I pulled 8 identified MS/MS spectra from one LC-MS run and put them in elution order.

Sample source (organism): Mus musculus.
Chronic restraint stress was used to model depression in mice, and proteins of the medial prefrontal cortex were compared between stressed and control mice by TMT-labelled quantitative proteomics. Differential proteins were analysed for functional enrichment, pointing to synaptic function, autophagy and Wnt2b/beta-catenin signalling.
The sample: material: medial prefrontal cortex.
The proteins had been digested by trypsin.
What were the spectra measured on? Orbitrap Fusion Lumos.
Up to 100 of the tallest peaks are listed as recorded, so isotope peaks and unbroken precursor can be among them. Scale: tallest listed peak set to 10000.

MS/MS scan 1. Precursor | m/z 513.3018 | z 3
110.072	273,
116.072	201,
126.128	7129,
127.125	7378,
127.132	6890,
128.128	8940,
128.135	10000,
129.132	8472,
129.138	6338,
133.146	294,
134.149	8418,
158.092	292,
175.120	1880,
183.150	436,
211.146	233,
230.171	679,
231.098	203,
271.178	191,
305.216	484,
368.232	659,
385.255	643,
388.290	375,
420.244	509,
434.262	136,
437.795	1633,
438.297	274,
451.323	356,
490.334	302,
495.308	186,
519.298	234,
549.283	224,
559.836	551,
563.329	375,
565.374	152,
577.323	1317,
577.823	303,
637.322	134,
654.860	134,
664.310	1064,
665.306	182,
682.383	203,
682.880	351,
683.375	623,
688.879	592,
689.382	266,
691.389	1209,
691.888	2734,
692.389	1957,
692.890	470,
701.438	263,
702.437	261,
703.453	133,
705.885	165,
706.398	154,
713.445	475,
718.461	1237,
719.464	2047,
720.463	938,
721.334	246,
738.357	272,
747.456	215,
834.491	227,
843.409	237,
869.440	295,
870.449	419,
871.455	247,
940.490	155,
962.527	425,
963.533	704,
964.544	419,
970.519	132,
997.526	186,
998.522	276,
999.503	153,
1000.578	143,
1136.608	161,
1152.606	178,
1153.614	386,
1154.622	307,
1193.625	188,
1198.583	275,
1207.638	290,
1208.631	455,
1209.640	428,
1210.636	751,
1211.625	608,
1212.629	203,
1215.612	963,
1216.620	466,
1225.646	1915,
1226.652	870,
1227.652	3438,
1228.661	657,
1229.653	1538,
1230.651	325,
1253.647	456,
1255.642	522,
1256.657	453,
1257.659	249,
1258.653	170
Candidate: (tmtpro)-DEDGK(tmtpro)PIR, probability 99%
Fragment assignments:
mz,ion
175.120,y(1)
385.255,y(3)
437.795,y(5)++
495.308,y(6)++
559.836,y(7)++
420.244,b(1)
549.283,b(2)
664.310,b(3)
721.334,b(4)
1153.614,b(5)
577.323,b(5)++
682.383,b(7)++
158.092,y(1)-NH3
271.178,y(2)-NH3
368.232,y(3)-NH3
1136.608,b(5)-NH3
305.216,tag ion
126.128,reporter ion
127.125,reporter ion
127.132,reporter ion
128.128,reporter ion
128.135,reporter ion
129.132,reporter ion
129.138,reporter ion
133.146,reporter ion
134.149,reporter ion
438.297,y(5)++ M+1
577.823,b(5)++ M+1
1154.622,b(5) M+1

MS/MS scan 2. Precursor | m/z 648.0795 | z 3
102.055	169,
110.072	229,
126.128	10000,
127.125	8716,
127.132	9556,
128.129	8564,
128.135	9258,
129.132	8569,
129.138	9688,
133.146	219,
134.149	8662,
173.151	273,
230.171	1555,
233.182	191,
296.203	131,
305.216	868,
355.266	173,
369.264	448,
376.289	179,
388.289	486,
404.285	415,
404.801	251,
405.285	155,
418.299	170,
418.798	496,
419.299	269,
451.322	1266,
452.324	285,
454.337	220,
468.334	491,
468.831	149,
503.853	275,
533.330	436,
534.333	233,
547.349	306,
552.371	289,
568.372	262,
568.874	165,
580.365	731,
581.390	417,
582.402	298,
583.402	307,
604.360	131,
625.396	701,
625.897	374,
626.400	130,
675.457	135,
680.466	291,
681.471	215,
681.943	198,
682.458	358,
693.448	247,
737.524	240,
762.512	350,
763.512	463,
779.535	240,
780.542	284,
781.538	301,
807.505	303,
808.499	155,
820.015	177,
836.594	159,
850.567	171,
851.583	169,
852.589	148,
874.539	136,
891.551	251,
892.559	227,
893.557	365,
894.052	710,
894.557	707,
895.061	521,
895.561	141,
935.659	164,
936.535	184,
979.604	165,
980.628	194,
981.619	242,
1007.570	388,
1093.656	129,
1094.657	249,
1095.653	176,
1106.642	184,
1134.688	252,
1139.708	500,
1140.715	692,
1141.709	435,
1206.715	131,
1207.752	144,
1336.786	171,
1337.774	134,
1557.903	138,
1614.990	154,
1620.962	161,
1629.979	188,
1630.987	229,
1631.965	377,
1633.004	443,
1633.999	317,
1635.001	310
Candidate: (tmtpro)-K(tmtpro)VVAENLEK(tmtpro), probability 99%
Fragment assignments:
mz,ion
451.322,y(1)
580.365,y(2)
693.448,y(3)
807.505,y(4)
936.535,y(5)
1007.570,y(6)
1106.642,y(7)
737.524,b(1)
369.264,b(1)++
836.594,b(2)
418.798,b(2)++
935.659,b(3)
468.334,b(3)++
503.853,b(4)++
568.372,b(5)++
625.396,b(6)++
681.943,b(7)++
102.055,Imm-E
305.216,tag ion
126.128,reporter ion
127.125,reporter ion
127.132,reporter ion
128.129,reporter ion
128.135,reporter ion
129.132,reporter ion
129.138,reporter ion
133.146,reporter ion
134.149,reporter ion
419.299,b(2)++ M+1
452.324,y(1) M+1
468.831,b(3)++ M+1
568.874,b(5)++ M+1
625.897,b(6)++ M+1
626.400,b(6)++ M+2

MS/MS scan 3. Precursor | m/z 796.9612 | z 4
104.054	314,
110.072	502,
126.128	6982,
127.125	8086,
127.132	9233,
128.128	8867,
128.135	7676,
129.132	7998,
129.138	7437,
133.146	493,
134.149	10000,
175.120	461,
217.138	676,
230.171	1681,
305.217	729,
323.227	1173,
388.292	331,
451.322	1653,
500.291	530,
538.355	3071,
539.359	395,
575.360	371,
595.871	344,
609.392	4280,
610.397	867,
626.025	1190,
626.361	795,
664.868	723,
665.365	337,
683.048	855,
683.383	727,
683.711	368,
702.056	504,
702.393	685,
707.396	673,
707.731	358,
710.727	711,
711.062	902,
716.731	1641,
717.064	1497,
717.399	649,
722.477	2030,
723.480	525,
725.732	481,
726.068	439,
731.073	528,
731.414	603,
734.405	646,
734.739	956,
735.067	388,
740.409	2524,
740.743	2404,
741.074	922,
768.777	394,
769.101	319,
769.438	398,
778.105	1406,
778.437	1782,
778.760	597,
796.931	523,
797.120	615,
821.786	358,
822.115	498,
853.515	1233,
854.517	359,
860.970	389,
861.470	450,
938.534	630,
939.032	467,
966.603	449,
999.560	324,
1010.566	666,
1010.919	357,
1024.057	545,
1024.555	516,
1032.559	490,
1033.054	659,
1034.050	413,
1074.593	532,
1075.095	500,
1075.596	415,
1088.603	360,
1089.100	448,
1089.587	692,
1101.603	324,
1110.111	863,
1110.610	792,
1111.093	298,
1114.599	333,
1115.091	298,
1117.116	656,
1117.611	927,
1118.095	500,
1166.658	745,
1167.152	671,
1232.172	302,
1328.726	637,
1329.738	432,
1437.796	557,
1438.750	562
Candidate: (tmtpro)-RNPNVNLTDK(tmtpro)DGNTALMIASK(tmtpro), probability 99%
Fragment assignments:
mz,ion
451.322,y(1)
538.355,y(2)
609.392,y(3)
722.477,y(4)
853.515,y(5)
966.603,y(6)
575.360,b(2)
500.291,b(6)++
1328.726,b(9)
664.868,b(9)++
938.534,b(11)++
626.025,b(11)+++
1024.057,b(13)++
683.048,b(13)+++
1074.593,b(14)++
716.731,b(14)+++
1110.111,b(15)++
740.409,b(15)+++
1166.658,b(16)++
778.105,b(16)+++
1232.172,b(17)++
821.786,b(17)+++
104.054,Imm-M
305.217,tag ion
126.128,reporter ion
127.125,reporter ion
127.132,reporter ion
128.128,reporter ion
128.135,reporter ion
129.132,reporter ion
129.138,reporter ion
133.146,reporter ion
134.149,reporter ion
539.359,y(2) M+1
610.397,y(3) M+1
626.361,b(11)+++ M+1
665.365,b(9)++ M+1
683.383,b(13)+++ M+1
683.711,b(13)+++ M+2
717.064,b(14)+++ M+1
717.399,b(14)+++ M+2
723.480,y(4) M+1
740.743,b(15)+++ M+1
741.074,b(15)+++ M+2
778.437,b(16)+++ M+1
822.115,b(17)+++ M+1
854.517,y(5) M+1
939.032,b(11)++ M+1
1024.555,b(13)++ M+1
1075.095,b(14)++ M+1
1075.596,b(14)++ M+2
1110.610,b(15)++ M+1
1167.152,b(16)++ M+1
1329.738,b(9) M+1

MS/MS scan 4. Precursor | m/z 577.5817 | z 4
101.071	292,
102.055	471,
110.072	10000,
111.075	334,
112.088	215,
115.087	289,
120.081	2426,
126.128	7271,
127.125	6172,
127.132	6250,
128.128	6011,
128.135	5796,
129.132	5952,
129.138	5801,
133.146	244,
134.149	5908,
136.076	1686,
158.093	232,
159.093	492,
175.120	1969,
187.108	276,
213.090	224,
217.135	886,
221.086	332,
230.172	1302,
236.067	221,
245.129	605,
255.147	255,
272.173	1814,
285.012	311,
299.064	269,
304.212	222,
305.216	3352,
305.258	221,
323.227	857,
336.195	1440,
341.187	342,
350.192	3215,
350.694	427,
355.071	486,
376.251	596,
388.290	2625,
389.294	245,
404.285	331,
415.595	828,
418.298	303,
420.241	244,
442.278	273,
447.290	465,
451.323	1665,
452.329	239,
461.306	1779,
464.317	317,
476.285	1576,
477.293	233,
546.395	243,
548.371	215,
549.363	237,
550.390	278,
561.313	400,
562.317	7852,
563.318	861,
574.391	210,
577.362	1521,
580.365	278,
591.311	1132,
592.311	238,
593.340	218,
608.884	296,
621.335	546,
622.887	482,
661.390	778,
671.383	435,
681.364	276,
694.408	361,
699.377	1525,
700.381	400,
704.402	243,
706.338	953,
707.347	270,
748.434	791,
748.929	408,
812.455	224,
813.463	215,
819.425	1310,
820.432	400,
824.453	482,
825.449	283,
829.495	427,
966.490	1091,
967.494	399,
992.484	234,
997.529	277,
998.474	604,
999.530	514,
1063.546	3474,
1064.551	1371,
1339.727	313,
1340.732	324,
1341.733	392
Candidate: (tmtpro)-AADHLK(tmtpro)PFLDDSTLR, probability 99%
Fragment assignments:
mz,ion
175.120,y(1)
476.285,y(4)
591.311,y(5)
706.338,y(6)
819.425,y(7)
966.490,y(8)
1063.546,y(9)
748.434,y(10)++
376.251,b(1)
447.290,b(2)
562.317,b(3)
699.377,b(4)
350.192,b(4)++
812.455,b(5)
622.887,b(6)++
415.595,b(6)+++
158.093,y(1)-NH3
681.364,b(4)-H2O
341.187,b(4)-H2O++
671.383,a(4)
217.135,internal PF-CO
245.129,internal PF
546.395,internal LK(tmtpro)
110.072,Imm-H
112.088,Imm-R-NH3
120.081,Imm-F
305.216,tag ion
126.128,reporter ion
127.125,reporter ion
127.132,reporter ion
128.128,reporter ion
128.135,reporter ion
129.132,reporter ion
129.138,reporter ion
133.146,reporter ion
134.149,reporter ion
111.075,Imm-H M+1
350.694,b(4)++ M+1
563.318,b(3) M+1
592.311,y(5) M+1
700.381,b(4) M+1
707.347,y(6) M+1
748.929,y(10)++ M+1
813.463,b(5) M+1
820.432,y(7) M+1
967.494,y(8) M+1
1064.551,y(9) M+1

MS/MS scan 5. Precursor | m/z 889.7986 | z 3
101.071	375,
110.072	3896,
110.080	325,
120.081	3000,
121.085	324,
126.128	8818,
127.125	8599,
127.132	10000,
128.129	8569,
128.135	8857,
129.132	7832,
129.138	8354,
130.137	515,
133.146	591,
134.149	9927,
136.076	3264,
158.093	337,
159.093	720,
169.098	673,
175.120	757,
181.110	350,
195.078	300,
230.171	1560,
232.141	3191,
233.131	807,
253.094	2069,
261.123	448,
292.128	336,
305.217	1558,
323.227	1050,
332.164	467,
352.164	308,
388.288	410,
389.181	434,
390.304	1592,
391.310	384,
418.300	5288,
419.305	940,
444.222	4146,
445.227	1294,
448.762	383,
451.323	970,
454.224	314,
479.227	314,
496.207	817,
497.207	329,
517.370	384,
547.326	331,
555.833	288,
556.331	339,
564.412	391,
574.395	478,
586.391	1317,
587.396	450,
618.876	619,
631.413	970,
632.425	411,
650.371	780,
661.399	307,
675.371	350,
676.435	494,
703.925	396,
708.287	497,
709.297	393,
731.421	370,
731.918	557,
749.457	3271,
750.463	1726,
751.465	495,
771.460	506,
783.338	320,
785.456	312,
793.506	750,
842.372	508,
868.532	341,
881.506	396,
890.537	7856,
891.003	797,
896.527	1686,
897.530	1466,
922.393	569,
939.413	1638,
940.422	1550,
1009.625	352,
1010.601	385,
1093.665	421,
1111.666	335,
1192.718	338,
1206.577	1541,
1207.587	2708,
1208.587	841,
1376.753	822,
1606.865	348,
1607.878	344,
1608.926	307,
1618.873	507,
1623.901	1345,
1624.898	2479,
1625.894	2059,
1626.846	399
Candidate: (tmtpro)-IPAYFITVHDPAVPPGEDPDGR, probability 90%
Fragment assignments:
mz,ion
175.120,y(1)
232.141,y(2)
444.222,y(4)
842.372,y(8)
939.413,y(9)
1206.577,y(12)
418.300,b(1)
586.391,b(3)
749.457,b(4)
896.527,b(5)
731.421,b(10)++
158.093,y(1)-NH3
922.393,y(9)-NH3
390.304,a(1)
868.532,a(5)
169.098,internal PA
253.094,internal HD
332.164,internal PAY
352.164,internal VHD
496.207,internal PPGED
110.072,Imm-H
120.081,Imm-F
136.076,Imm-Y
305.217,tag ion
126.128,reporter ion
127.125,reporter ion
127.132,reporter ion
128.129,reporter ion
128.135,reporter ion
129.132,reporter ion
129.138,reporter ion
130.137,reporter ion
133.146,reporter ion
134.149,reporter ion
121.085,Imm-F M+1
391.310,a(1) M+1
419.305,b(1) M+1
445.227,y(4) M+1
497.207,internal PPGED M+1
587.396,b(3) M+1
731.918,b(10)++ M+1
750.463,b(4) M+1
751.465,b(4) M+2
897.530,b(5) M+1
940.422,y(9) M+1

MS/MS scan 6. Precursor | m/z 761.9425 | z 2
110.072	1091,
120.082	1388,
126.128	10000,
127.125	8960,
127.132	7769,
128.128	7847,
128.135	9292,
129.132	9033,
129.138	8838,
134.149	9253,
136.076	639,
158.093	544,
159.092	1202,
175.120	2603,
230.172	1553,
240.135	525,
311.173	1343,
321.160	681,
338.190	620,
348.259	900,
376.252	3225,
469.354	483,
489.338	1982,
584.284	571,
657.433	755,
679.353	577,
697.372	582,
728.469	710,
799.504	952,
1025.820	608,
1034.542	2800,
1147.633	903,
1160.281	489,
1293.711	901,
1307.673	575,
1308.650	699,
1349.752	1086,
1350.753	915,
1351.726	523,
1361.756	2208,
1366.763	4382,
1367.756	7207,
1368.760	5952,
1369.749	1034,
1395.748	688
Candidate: (tmtpro)-ALPAAAWSLYR, probability 99%
Fragment assignments:
mz,ion
175.120,y(1)
338.190,y(2)
1034.542,y(9)
1147.633,y(10)
376.252,b(1)
489.338,b(2)
657.433,b(4)
728.469,b(5)
799.504,b(6)
158.093,y(1)-NH3
321.160,y(2)-NH3
348.259,a(1)
240.135,internal PAA
311.173,internal PAAA
584.284,internal PAAAWS
136.076,Imm-Y
159.092,Imm-W
126.128,reporter ion
127.125,reporter ion
127.132,reporter ion
128.128,reporter ion
128.135,reporter ion
129.132,reporter ion
129.138,reporter ion
134.149,reporter ion

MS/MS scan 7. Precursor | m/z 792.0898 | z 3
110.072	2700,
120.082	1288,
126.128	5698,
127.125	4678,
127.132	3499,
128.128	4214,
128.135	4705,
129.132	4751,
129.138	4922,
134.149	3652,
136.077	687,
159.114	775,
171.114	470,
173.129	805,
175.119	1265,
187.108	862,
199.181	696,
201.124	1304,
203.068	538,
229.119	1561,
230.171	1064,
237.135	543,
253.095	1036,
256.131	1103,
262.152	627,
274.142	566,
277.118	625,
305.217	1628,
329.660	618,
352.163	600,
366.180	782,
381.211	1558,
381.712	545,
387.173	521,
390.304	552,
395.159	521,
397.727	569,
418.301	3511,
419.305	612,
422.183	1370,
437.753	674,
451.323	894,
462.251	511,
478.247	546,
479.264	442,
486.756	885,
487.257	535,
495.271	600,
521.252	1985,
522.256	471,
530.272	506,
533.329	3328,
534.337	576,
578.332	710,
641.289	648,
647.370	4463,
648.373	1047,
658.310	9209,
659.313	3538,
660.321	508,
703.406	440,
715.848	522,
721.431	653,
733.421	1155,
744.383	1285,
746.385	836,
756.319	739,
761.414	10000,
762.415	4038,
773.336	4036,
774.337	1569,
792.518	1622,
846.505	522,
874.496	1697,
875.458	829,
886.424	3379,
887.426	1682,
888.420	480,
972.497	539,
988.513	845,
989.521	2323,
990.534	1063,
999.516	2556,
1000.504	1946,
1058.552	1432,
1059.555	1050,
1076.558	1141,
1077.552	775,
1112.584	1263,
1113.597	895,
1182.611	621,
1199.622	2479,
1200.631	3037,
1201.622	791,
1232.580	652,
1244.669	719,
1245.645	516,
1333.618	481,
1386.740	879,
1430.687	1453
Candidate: (tmtpro)-LDNNLDSVSLLIDHVC(cam)SR, probability 99%
Fragment assignments:
mz,ion
175.119,y(1)
262.152,y(2)
422.183,y(3)
521.252,y(4)
658.310,y(5)
329.660,y(5)++
773.336,y(6)
387.173,y(6)++
886.424,y(7)
999.516,y(8)
1112.584,y(9)
1199.622,y(10)
418.301,b(1)
533.329,b(2)
647.370,b(3)
761.414,b(4)
874.496,b(5)
989.521,b(6)
1076.558,b(7)
641.289,y(5)-NH3
756.319,y(6)-NH3
744.383,b(4)-NH3
972.497,b(6)-NH3
1058.552,b(7)-H2O
1245.645,b(9)-NH3
390.304,a(1)
733.421,a(4)
846.505,a(5)
159.114,internal SV-CO
173.129,internal SL-CO
187.108,internal SV
201.124,internal SL
203.068,internal DS
229.119,internal LD
237.135,internal HV
253.095,internal DH
256.131,internal SVS-H2O
274.142,internal SVS
352.163,internal DHV
366.180,internal IDH
479.264,internal LIDH
110.072,Imm-H
305.217,tag ion
126.128,reporter ion
127.125,reporter ion
127.132,reporter ion
128.128,reporter ion
128.135,reporter ion
129.132,reporter ion
129.138,reporter ion
134.149,reporter ion
419.305,b(1) M+1
522.256,y(4) M+1
534.337,b(2) M+1
648.373,b(3) M+1
659.313,y(5) M+1
660.321,y(5) M+2
762.415,b(4) M+1
774.337,y(6) M+1
887.426,y(7) M+1
1059.555,b(7)-H2O M+1
1077.552,b(7) M+1
1113.597,y(9) M+1
1200.631,y(10) M+1

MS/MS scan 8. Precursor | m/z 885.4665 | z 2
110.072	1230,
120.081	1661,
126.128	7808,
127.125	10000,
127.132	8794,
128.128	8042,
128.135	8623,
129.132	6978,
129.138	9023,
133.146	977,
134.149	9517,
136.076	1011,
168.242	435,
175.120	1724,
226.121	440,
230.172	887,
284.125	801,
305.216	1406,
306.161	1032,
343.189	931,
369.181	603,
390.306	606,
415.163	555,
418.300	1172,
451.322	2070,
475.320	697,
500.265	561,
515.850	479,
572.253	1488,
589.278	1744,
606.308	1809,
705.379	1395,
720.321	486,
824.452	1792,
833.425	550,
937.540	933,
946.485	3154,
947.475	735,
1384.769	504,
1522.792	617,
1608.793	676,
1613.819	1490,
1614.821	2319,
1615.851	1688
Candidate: (tmtpro)-LGFSDIIMPGEMR, probability 99%
Fragment assignments:
mz,ion
175.120,y(1)
306.161,y(2)
589.278,y(5)
720.321,y(6)
946.485,y(8)
418.300,b(1)
475.320,b(2)
824.452,b(5)
937.540,b(6)
572.253,y(5)-NH3
390.306,a(1)
284.125,internal PGE
415.163,internal MPGE
120.081,Imm-F
305.216,tag ion
126.128,reporter ion
127.125,reporter ion
127.132,reporter ion
128.128,reporter ion
128.135,reporter ion
129.132,reporter ion
129.138,reporter ion
133.146,reporter ion
134.149,reporter ion